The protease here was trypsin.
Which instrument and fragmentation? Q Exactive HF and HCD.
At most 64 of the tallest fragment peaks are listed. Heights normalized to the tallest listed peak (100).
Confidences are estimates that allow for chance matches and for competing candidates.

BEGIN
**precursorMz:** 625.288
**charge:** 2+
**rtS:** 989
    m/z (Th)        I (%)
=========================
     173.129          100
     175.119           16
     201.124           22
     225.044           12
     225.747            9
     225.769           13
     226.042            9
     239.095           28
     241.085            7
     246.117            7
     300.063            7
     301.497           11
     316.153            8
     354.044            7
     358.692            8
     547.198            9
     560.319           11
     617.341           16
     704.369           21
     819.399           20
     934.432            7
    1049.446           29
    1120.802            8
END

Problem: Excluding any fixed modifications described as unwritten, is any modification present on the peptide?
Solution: No modifications to list.

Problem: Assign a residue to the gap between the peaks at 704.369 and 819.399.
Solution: That is a gap of 115.030, so it matches aspartate (D) (residue mass 115.027).

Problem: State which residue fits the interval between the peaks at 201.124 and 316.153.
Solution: Measured gap 115.029 versus residue mass 115.027: a match to aspartate (D).

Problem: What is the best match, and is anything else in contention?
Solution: SLDDDSGAAKDR
Est. probability: 0.99

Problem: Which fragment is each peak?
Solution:
- 173.129: a2+
- 1049.446: y10+
- 201.124: b2+
- 704.369: y7+
- 819.399: y8+
- 617.341: y6+
- 175.119: y1+
- 560.319: y5+
- 316.153: b3+
- 934.432: y9+

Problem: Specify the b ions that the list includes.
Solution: b2 and b3.

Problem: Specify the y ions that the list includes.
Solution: y1, y5, y6, y7, y8, y9 and y10.